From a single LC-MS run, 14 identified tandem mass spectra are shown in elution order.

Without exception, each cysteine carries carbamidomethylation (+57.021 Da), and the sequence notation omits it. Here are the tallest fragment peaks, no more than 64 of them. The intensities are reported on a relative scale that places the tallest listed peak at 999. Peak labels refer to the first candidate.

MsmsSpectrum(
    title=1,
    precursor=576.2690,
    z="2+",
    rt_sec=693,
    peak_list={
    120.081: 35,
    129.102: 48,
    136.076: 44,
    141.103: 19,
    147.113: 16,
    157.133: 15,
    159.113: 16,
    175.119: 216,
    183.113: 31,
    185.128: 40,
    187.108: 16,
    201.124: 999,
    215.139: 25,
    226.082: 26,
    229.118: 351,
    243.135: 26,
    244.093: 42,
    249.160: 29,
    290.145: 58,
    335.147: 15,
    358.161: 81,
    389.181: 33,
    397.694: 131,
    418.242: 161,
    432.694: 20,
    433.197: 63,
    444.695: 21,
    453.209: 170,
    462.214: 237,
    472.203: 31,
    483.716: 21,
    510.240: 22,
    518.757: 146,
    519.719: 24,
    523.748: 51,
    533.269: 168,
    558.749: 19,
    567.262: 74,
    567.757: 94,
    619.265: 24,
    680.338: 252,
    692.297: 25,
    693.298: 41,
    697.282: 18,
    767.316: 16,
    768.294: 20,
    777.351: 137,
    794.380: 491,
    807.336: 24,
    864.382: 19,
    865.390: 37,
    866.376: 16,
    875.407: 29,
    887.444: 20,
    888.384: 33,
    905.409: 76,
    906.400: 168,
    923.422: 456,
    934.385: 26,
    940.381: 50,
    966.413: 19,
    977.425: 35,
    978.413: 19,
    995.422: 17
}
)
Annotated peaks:
175.119	y1+ +R
290.145	y2+ +D
418.242	y3+ +K
533.269	y4+ +D
680.338	y5+ +F
794.380	y6+ +N
397.694	y6++
923.422	y7+ +E
462.214	y7++
518.757	y8++ +L
229.118	b2+ +DL
358.161	b3+ +E
472.203	b4+ +N
977.425	b8+
777.351	y6-NH3+
389.181	y6-NH3++
905.409	y7-H2O+
906.400	y7-NH3+
453.209	y7-H2O++
510.240	y8-NH3++
201.124	a2+
567.262	prec-H2O++
567.757	prec-NH3++
215.139	LE-CO internal
226.082	EN-H2O internal
243.135	LE internal
244.093	EN internal
120.081	F immonium
Suggested sequence: DLENFDKDR (confident, 99%)
Precursor error: -1.8 ppm
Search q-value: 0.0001
Measured neutral mass: 1150.523 Da

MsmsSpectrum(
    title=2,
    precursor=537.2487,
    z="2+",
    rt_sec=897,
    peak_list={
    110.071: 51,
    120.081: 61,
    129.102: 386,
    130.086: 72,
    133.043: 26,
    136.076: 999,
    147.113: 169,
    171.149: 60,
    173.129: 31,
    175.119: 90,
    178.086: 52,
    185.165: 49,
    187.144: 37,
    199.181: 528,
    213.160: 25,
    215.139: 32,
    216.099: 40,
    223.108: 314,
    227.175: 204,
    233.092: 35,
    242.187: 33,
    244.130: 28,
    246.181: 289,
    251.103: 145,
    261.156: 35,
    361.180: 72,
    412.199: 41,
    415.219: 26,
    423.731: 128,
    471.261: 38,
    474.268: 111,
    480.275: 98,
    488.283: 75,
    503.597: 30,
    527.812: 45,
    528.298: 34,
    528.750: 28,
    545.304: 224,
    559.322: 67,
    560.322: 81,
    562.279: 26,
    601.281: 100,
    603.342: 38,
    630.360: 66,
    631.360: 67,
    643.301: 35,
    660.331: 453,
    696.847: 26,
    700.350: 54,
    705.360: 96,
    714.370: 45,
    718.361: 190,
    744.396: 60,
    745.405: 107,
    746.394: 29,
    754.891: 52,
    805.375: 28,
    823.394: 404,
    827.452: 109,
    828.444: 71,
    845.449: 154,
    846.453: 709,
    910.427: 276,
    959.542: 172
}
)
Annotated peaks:
175.119	y1+ +R
361.180	y3+ +GE
474.268	y4+ +L
545.304	y5+ +A
660.331	y6+ +D
823.394	y7+ +Y
412.199	y7++
910.427	y8+ +S
251.103	b2+ +YS
643.301	y6-NH3+
233.092	b2-H2O+
223.108	a2+
136.076	Y immonium
Suggested sequence: YSYDALGER (confident, 99%)
Precursor error: +0.3 ppm
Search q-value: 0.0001
Measured neutral mass: 1072.483 Da

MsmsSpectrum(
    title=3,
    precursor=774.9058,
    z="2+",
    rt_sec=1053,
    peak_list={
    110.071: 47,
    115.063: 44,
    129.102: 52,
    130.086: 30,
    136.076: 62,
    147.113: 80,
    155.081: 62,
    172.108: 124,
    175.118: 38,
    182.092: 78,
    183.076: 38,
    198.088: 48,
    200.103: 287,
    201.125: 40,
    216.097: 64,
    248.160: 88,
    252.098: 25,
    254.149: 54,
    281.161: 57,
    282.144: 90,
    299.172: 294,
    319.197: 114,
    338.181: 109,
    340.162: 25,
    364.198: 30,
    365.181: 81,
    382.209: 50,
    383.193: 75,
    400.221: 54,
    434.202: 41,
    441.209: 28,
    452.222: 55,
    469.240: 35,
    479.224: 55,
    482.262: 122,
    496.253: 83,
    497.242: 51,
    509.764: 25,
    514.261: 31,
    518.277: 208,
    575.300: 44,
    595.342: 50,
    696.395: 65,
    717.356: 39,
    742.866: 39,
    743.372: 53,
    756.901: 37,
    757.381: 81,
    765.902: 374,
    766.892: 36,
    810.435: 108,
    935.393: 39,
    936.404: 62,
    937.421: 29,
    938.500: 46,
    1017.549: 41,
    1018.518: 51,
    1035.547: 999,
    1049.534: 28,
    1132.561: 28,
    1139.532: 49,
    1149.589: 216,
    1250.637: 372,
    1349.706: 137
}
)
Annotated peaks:
147.113	y1+ +K
248.160	y2+ +T
319.197	y3+ +A
482.262	y4+ +Y
595.342	y5+ +L
696.395	y6+ +T
810.435	y7+ +N
938.500	y8+ +Q
1035.547	y9+ +P
518.277	y9++
1149.589	y10+ +N
575.300	y10++
1250.637	y11+ +T
1349.706	y12+ +V
200.103	b2+ +QA
299.172	b3+ +V
400.221	b4+ +T
514.261	b5+ +N
129.102	y1-H2O+
130.086	y1-NH3+
1018.518	y9-NH3+
509.764	y9-NH3++
1132.561	y10-NH3+
182.092	b2-H2O+
183.076	b2-NH3+
281.161	b3-H2O+
282.144	b3-NH3+
382.209	b4-H2O+
383.193	b4-NH3+
496.253	b5-H2O+
1049.534	b10-H2O+
172.108	a2+
765.902	prec-H2O++
198.088	TN-H2O internal
201.125	VT internal
216.097	TN internal
340.162	NPQ internal
441.209	TNPQ internal
717.356	PQNTLY internal
136.076	Y immonium
Suggested sequence: QAVTNPQNTLYATK (confident, 99%)
Precursor error: +1.7 ppm
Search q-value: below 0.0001
Measured neutral mass: 1547.797 Da

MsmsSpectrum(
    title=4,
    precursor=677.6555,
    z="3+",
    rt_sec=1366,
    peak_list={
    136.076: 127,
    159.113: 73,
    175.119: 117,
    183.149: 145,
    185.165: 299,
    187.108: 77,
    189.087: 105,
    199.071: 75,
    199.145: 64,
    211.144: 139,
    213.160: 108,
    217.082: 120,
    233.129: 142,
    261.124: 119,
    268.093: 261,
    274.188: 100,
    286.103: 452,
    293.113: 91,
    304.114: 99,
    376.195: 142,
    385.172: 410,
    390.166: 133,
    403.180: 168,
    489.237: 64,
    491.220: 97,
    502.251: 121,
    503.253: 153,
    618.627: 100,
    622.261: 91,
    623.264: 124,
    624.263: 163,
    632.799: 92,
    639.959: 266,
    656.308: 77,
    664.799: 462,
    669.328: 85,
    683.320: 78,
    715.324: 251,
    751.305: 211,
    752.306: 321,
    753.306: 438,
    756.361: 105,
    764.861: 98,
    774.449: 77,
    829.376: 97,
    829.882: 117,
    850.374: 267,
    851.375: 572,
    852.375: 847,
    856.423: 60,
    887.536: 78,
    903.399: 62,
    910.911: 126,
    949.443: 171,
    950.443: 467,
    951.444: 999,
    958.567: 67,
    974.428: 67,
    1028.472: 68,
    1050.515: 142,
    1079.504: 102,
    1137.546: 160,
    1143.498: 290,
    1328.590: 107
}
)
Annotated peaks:
175.119	y1+ +R
274.188	y2+ +V
669.328	y5+ +HEE
756.361	y6+ +S
903.399	y7+ +M(+15.99)
974.428	y8+ +A
1328.590	y11+ +PEQ
664.799	y11++
715.324	y12++ +T
764.861	y13++ +V
829.376	y14++ +E
910.911	y15++ +Y
639.959	y16+++ +P
211.144	b2+ +LP
503.253	b4+ +YE
632.799	y11-CH4SO++
683.320	y12-CH4SO++
183.149	a2+
390.166	PYE internal
489.237	PYEV internal
136.076	Y immonium
829.882	y14++ isotope
Suggested sequence: LPYEVTPEQAM(+15.99)SHEEVR (confident, 99%)
Precursor error: +1.6 ppm
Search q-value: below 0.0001
Measured neutral mass: 2029.945 Da
Apparently also in the isolation window: DTSVVVEMDNSR (2+, m/z 676.31): b2+ 217.082, b3+ 304.114, y3+ 376.195, b4+ 403.180, y4+ 491.220, b5+ 502.251, y5+ 622.261, y6+ 751.305, y7+ 850.374, y8+ 949.443

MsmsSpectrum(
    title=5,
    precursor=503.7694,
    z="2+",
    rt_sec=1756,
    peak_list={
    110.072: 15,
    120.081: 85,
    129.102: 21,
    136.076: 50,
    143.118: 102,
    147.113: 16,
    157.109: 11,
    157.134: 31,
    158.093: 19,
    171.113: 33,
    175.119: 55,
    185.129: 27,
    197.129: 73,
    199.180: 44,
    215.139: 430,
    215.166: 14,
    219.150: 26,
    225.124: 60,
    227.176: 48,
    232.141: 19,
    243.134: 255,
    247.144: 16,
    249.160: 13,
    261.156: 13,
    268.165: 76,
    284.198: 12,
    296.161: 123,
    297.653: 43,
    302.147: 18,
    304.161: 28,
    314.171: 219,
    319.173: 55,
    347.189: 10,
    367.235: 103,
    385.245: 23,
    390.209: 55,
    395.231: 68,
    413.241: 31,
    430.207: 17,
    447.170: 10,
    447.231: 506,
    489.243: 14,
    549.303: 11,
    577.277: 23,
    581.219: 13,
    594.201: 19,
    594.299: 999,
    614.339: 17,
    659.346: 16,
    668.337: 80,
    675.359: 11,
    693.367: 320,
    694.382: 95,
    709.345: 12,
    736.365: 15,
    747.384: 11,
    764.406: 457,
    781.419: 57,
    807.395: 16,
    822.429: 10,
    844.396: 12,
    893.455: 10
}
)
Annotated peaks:
175.119	y1+ +R
232.141	y2+ +G
319.173	y3+ +S
390.209	y4+ +A
447.231	y5+ +G
594.299	y6+ +F
297.653	y6++
693.367	y7+ +V
347.189	y7++
764.406	y8+ +A
243.134	b2+ +EL
314.171	b3+ +A
413.241	b4+ +V
157.109	y1-H2O+
158.093	y1-NH3+
302.147	y3-NH3+
430.207	y5-NH3+
577.277	y6-NH3+
675.359	y7-H2O+
747.384	y8-NH3+
225.124	b2-H2O+
296.161	b3-H2O+
395.231	b4-H2O+
215.139	a2+
385.245	a4+
143.118	AV-CO internal
157.134	LA-CO internal
171.113	AV internal
185.129	LA internal
219.150	VF-CO internal
247.144	VF internal
284.198	LAV internal
120.081	F immonium
Suggested sequence: ELAVFGASGR (confident, 99%)
Precursor error: -0.1 ppm
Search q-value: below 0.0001
Measured neutral mass: 1005.524 Da

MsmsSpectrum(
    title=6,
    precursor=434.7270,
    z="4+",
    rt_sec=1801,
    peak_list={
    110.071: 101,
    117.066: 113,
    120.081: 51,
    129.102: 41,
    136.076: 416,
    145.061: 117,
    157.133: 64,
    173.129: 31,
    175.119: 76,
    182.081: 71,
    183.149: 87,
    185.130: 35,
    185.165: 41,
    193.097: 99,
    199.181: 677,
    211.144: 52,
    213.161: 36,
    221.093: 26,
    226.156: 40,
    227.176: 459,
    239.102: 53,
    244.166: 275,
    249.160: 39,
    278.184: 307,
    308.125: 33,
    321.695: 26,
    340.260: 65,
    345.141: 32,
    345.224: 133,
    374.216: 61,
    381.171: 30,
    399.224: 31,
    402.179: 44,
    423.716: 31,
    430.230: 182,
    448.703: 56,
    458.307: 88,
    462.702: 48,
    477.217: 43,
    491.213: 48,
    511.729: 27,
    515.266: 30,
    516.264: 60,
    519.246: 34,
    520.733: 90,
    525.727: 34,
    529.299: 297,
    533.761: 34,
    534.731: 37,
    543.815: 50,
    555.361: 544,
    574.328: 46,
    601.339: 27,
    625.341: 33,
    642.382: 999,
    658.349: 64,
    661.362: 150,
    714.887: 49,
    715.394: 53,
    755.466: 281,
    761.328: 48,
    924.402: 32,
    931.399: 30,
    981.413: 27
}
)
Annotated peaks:
175.119	y1+ +R
345.224	y3+ +IG
458.307	y4+ +I
555.361	y5+ +P
278.184	y5++
543.815	y10++
658.349	y12++ +ND
714.887	y13++ +L
145.061	b2+ +SG
308.125	b3+ +Y
931.399	b9+
534.731	b10++ +H
525.727	b10-H2O++
117.066	a2+
430.230	prec-H2O++++
110.071	H immonium
136.076	Y immonium
715.394	y13++ isotope
Suggested sequence: SGYLNDHGSHLPIIGR (confident, 99%)
Precursor error: -0.7 ppm
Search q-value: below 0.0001
Measured neutral mass: 1734.879 Da

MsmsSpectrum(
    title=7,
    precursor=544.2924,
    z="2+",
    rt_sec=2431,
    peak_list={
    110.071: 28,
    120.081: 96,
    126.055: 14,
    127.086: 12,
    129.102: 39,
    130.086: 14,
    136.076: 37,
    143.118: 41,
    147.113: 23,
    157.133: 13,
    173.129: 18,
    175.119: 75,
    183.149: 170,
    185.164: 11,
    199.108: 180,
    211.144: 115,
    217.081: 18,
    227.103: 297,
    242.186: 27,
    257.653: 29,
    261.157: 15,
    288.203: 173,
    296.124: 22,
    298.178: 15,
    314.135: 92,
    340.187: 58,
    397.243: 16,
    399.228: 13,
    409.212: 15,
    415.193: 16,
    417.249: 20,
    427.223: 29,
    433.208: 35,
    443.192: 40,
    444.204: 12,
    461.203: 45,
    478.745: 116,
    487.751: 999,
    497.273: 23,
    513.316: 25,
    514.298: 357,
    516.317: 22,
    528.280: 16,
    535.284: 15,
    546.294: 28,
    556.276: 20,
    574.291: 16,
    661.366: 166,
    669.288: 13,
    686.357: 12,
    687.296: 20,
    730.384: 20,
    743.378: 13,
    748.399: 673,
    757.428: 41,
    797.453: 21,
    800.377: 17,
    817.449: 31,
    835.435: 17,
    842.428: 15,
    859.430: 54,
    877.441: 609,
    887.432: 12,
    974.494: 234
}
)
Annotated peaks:
175.119	y1+ +R
288.203	y2+ +L
417.249	y3+ +E
514.298	y4+ +P
257.653	y4++
661.366	y5+ +F
748.399	y6+ +S
877.441	y7+ +E
974.494	y8+ +P
487.751	y8++
211.144	b2+ +LP
340.187	b3+ +E
427.223	b4+ +S
574.291	b5+ +F
800.377	b7+ +PE
497.273	y4-NH3+
730.384	y6-H2O+
859.430	y7-H2O+
478.745	y8-H2O++
409.212	b4-H2O+
556.276	b5-H2O+
183.149	a2+
546.294	a5+
535.284	prec-H2O++
199.108	PE-CO internal
217.081	ES internal
227.103	PE internal
296.124	PES-H2O internal
314.135	PES internal
461.203	PESF internal
687.296	PESFPE internal
120.081	F immonium
Suggested sequence: LPESFPELR (confident, 99%)
Precursor error: -0.7 ppm
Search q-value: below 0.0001
Measured neutral mass: 1086.570 Da

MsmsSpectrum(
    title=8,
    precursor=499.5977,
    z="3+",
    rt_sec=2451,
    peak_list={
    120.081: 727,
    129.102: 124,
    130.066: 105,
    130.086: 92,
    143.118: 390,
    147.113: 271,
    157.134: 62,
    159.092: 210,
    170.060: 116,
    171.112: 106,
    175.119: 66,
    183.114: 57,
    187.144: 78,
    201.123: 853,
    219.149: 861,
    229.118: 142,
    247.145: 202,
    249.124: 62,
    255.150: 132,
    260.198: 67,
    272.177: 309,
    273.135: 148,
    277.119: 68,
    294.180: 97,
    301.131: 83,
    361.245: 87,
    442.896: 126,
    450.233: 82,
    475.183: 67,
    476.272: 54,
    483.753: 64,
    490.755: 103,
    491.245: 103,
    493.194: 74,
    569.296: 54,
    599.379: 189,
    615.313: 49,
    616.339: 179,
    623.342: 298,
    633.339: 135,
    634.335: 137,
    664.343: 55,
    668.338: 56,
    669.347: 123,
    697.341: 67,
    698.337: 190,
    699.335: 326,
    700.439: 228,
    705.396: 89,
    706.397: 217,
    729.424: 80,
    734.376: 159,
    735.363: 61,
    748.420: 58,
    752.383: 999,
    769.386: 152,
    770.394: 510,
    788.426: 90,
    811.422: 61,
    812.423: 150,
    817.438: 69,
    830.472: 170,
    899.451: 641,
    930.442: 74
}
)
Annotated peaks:
147.113	y1+ +K
930.442	y8+
615.313	y11++ +SLV
442.896	y12+++ +P
171.112	b2+ +GI
129.102	y1-H2O+
130.086	y1-NH3+
143.118	a2+
Suggested sequence: GIPSLVSM(+15.99)LDHPSK (fairly confident, 90%)
Precursor error: +0.5 ppm
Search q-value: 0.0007
Measured neutral mass: 1495.771 Da
Apparently also in the isolation window: VFEFDTIK (2+, m/z 499.76): b2+ 247.145, y2+ 260.198, y3+ 361.245, y4+ 476.272, y5+ 623.342, y6+ 752.383, y7+ 899.451

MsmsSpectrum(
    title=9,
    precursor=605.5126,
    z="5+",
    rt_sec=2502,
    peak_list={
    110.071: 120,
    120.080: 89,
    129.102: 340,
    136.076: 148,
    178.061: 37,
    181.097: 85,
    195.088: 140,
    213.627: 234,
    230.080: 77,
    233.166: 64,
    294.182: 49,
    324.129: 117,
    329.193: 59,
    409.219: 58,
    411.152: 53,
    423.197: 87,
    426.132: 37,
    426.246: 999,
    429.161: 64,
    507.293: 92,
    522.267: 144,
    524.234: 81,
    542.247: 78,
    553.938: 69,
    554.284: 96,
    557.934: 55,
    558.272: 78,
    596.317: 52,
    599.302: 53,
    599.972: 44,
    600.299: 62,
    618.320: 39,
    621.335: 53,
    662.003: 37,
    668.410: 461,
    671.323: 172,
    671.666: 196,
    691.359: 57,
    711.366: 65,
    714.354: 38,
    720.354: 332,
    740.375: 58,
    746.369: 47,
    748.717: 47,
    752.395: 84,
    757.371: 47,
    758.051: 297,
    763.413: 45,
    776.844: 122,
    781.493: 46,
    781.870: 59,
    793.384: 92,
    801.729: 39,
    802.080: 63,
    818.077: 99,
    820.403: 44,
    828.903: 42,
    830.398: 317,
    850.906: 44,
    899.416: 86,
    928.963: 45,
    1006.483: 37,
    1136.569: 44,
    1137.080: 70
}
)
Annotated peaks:
329.193	y3+ +GPR
426.246	y4+ +P
213.627	y4++
752.395	y7+ +PTQ
711.366	y20+++
801.729	y23+++ +GDV
195.088	b2+ +GH
324.129	b3+ +E
423.197	b4+ +V
522.267	b5+ +V
621.335	b6+ +V
793.384	b8+ +GD
1006.483	b11+ +VGG
671.323	b20+++
720.354	b21+++ +F
1136.569	b22++ +I
758.051	b22+++
409.219	y4-NH3+
757.371	b16-H2O++
928.963	b19-H2O++
110.071	H immonium
120.080	F immonium
1137.080	b22++ isotope
Suggested sequence: GHEVVVGDVGGHSTVTLTEHFIPTQPGPR (fairly confident, 90%)
Precursor error: +0.2 ppm
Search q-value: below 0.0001
Measured neutral mass: 3022.527 Da
Apparently also in the isolation window: DPDTLPVSPLR (2+, m/z 605.33): b4+ 429.161, b5+ 542.247, y6+ 668.410, y7+ 781.493

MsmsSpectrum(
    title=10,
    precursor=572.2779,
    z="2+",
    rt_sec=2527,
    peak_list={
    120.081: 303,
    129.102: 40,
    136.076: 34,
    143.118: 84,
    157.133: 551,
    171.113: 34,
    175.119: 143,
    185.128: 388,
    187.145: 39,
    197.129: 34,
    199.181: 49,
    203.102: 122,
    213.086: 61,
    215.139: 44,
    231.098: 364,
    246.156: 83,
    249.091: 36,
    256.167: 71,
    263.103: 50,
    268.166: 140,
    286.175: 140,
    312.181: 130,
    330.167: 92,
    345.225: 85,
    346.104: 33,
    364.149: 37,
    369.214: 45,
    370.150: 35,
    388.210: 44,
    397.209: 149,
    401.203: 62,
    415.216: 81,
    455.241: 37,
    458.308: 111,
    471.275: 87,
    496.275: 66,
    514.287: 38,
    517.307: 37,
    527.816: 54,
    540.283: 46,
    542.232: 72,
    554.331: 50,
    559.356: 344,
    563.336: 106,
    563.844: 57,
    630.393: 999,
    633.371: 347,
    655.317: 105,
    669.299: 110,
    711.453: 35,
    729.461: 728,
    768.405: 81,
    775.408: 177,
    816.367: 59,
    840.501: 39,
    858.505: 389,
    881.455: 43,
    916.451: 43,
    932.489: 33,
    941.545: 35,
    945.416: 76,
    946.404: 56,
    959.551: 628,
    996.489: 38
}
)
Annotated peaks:
175.119	y1+ +R
633.371	y5+
881.455	y7+ +TM(+15.99)
996.489	y8+ +D
263.103	b2+ +FD
364.149	b3+ +T
932.489	y8-CH4SO+
540.283	prec-CH4SO++
120.081	F immonium
Suggested sequence: FDTM(+15.99)PFTLR (fairly confident, 90%)
Precursor error: -1.6 ppm
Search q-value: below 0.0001
Measured neutral mass: 1142.541 Da
Apparently also in the isolation window: ALTEVATLVAR (2+, m/z 572.34): b2+ 185.128, y2+ 246.156, b3+ 286.175, y3+ 345.225, b4+ 415.216, y4+ 458.308, b5+ 514.287, y5+ 559.356, y6+ 630.393, y7+ 729.461, y8+ 858.505, y9+ 959.551

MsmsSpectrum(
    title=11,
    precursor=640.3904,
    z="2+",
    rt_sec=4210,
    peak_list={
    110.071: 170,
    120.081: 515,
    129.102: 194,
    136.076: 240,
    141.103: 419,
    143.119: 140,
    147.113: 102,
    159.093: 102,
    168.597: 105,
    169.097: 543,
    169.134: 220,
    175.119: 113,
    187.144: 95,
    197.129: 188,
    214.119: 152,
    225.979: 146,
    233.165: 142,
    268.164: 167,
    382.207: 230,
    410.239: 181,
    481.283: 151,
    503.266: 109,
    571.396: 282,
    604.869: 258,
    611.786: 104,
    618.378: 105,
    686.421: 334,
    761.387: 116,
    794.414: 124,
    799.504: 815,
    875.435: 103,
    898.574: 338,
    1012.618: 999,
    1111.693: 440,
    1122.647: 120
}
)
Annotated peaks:
175.119	y1+ +R
571.396	y5+
686.421	y6+ +D
799.504	y7+ +I
898.574	y8+ +V
1012.618	y9+ +N
1111.693	y10+ +V
604.869	y11++ +P
169.097	b2+ +AP
268.164	b3+ +V
382.207	b4+ +N
481.283	b5+ +V
141.103	a2+
169.134	PV-CO internal
197.129	PV internal
214.119	VN internal
410.239	PVNV internal
Suggested sequence: APVNVIDALVLR (confident, 99%)
Precursor error: +0.2 ppm
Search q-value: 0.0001
Measured neutral mass: 1278.766 Da

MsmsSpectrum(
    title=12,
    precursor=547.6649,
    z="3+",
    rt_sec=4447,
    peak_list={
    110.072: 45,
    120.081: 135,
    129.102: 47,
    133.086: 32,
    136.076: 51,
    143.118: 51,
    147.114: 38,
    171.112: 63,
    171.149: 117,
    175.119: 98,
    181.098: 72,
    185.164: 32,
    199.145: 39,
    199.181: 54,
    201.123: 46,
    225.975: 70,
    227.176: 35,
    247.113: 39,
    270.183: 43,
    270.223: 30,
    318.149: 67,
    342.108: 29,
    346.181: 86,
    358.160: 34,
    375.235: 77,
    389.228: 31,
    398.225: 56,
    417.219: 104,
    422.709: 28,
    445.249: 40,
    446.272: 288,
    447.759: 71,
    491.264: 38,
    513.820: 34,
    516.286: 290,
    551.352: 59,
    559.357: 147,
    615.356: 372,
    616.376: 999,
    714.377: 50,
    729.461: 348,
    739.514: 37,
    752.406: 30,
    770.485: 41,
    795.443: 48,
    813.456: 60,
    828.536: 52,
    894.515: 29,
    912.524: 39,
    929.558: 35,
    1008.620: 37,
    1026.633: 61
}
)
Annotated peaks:
175.119	y1+ +R
375.235	y3+ +SI
446.272	y4+ +A
559.357	y5+ +I
616.376	y6+ +G
729.461	y7+ +L
828.536	y8+ +V
1026.633	y10+ +PT
513.820	y10++
199.145	b2+ +VV
346.181	b3+ +M(+15.99)
445.249	b4+ +V
516.286	b5+ +A
615.356	b6+ +V
813.456	b8+ +PT
912.524	b9+ +V
1008.620	y10-H2O+
795.443	b8-H2O+
894.515	b9-H2O+
171.149	a2+
143.118	VA-CO internal
171.112	VA internal
201.123	TV internal
247.113	VM(+15.99) internal
270.183	VAV internal
318.149	M(+15.99)VA internal
417.219	VM(+15.99)VA internal
Suggested sequence: VVM(+15.99)VAVPTVLGIASIR (confident, 99%)
Precursor error: +2.1 ppm
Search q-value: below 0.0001
Source protein: MICOS complex subunit (apool, A0A8D3AHQ0)
Measured neutral mass: 1639.973 Da

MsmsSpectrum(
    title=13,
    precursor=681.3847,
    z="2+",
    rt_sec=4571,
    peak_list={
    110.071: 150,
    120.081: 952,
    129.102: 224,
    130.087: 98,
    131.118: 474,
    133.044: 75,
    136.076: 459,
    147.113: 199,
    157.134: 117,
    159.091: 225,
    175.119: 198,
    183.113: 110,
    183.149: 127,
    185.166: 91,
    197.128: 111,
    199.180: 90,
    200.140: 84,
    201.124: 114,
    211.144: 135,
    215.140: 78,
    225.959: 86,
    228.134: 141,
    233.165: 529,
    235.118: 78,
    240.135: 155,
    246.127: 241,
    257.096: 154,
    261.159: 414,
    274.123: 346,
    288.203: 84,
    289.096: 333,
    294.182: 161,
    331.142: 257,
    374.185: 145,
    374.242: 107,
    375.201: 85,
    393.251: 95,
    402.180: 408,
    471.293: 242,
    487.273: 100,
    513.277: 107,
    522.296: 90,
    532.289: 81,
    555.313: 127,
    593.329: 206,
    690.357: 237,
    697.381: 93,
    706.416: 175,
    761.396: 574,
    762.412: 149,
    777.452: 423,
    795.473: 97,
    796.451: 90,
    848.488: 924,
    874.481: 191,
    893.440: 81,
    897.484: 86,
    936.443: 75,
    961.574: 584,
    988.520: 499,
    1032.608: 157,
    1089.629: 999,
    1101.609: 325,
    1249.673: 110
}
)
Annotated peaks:
175.119	y1+ +R
288.203	y2+ +I
690.357	y5+ +CEL
761.396	y6+ +A
874.481	y7+ +L
988.520	y8+ +N
1101.609	y9+ +L
261.159	b2+ +LF
374.242	b3+ +L
233.165	a2+
375.201	FLN internal
120.081	F immonium
133.044	C(cam) immonium
Suggested sequence: LFLNLACELIR (confident, 99%)
Precursor error: +0.8 ppm
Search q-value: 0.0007
Measured neutral mass: 1360.755 Da

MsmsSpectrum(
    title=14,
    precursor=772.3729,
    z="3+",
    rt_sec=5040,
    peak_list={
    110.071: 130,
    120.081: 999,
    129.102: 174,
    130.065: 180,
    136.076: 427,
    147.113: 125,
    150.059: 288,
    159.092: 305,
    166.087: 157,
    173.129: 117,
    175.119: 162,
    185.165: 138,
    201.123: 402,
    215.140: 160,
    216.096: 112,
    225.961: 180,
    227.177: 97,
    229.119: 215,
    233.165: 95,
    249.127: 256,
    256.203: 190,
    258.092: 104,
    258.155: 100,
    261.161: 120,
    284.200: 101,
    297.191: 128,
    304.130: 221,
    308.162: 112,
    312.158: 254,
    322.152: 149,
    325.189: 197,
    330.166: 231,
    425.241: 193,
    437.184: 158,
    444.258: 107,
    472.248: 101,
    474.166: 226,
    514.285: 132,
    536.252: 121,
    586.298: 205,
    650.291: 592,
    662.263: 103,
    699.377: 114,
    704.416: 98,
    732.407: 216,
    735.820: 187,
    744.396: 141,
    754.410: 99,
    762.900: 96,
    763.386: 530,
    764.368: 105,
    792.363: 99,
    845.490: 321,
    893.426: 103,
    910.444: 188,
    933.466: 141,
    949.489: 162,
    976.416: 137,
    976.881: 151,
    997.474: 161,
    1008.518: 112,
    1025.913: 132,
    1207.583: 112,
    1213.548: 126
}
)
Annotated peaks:
175.119	y1+ +R
322.152	y2+ +M(+15.99)
437.184	y3+ +D
536.252	y4+ +V
650.291	y5+ +N
910.444	y7+ +FI
997.474	y8+ +S
1213.548	y10+ +TD
735.820	y12++ +PC
792.363	y13++ +L
325.189	b4+
732.407	b7+ +FFI
845.490	b8+ +L
258.155	y2-CH4SO+
472.248	y4-CH4SO+
586.298	y5-CH4SO+
699.377	y6-CH4SO+
893.426	y7-NH3+
297.191	a4+
704.416	a7+
474.166	PCTD internal
120.081	F immonium
Suggested sequence: GPGLFFILPCTDSFINVDM(+15.99)R (fairly confident, 90%)
Precursor error: -6.8 ppm
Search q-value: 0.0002
Measured neutral mass: 2314.097 Da

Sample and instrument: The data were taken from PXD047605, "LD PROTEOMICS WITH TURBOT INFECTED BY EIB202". Source species: Scophthalmus maximus. The sample: material: liver lipid droplets; time: 48 hours post-injection; treatment: PBS injection (control). The proteins were cleaved with trypsin. Mass spectrometer: Q Exactive HF. Fragmentation method: HCD.